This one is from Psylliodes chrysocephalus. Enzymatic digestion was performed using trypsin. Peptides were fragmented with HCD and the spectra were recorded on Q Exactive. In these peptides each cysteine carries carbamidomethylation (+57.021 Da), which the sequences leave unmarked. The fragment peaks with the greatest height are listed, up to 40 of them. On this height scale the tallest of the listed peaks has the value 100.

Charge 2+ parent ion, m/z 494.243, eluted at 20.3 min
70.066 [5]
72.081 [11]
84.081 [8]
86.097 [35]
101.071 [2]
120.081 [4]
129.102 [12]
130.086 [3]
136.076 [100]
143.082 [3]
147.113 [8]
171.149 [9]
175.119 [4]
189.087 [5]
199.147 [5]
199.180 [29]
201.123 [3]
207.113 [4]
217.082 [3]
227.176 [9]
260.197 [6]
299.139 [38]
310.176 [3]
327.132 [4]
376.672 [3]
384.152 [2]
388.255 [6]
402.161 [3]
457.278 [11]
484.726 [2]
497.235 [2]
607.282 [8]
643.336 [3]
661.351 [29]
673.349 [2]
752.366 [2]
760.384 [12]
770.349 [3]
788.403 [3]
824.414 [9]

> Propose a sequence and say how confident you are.
YYGTDGALK
Certainty: 0.99

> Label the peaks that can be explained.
{"136.076": "immonium Y", "299.139": "a2", "86.097": "immonium L/I", "661.351": "y7", "129.102": "y1-H2O", "824.414": "y8", "147.113": "y1", "84.081": "immonium K-NH3", "388.255": "y4", "260.197": "y2", "189.087": "TD-CO internal", "327.132": "b2", "130.086": "y1-NH3", "643.336": "y7-H2O", "217.082": "TD internal", "384.152": "b3"}